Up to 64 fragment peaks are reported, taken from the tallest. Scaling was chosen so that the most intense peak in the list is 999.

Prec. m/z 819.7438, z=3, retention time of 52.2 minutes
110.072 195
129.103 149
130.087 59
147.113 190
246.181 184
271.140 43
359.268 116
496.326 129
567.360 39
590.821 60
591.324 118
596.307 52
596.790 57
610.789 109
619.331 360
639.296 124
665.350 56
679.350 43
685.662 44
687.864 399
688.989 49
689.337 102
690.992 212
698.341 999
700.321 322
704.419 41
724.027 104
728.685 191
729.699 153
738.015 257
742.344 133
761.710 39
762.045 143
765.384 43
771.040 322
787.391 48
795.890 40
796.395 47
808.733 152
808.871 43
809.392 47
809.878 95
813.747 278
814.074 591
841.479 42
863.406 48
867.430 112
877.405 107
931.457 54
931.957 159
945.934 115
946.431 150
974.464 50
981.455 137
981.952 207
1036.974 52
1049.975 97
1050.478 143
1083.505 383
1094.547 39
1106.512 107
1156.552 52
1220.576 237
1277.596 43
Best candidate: VGNPLDRDTDHGPQNHHAHLVK (0.99)
Modifications: none
Elemental formula: C104H161N37O33
Calculated monoisotopic mass: 2456.2058 Da
Protein: Cytosolic 10-formyltetrahydrofolate dehydrogenase (ALDH1L1, O75891)
Taxon: Homo sapiens
Precursor neutral mass: 2456.210 Da
Stretches of unproven order: V1-N3, P4-D6, R7-D8, T9-D10, P13-N15
Ion assignments: prec-NH3+++ at 814.074; y12++ at 687.864; b10 at 1083.505; y11++ at 619.331; prec-H2O+++ at 813.747; b11 at 1220.576; b18++ iso1 at 981.952; imm(H) at 110.072; y1 at 147.113; y2 at 246.181; y19+++ at 729.699; b17++ iso1 at 946.431; a2 at 129.103; b19++ iso1 at 1050.478; b18++ at 981.455; y4 at 496.326; b12++ at 639.296; y3 at 359.268; b17++ at 945.934; b8 at 867.430; b11++ at 610.789; b16++ at 877.405; b20++ at 1106.512; b19++ at 1049.975; y10++ at 590.821; y1-NH3 at 130.087; y16++ at 931.457; b6 at 596.307; y14-NH3++ at 787.391; y14++ iso1 at 796.395; b15++ at 808.871; y12-NH3++ at 679.350; b12 at 1277.596; b3 at 271.140; y7 at 841.479; y6 at 704.419; y14++ at 795.890; y5 at 567.360

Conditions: Source species: Homo sapiens. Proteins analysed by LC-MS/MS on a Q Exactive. Experimental condition: method: Q Exactive, LC-MS/MS. The protease here was trypsin. Fragmentation by HCD.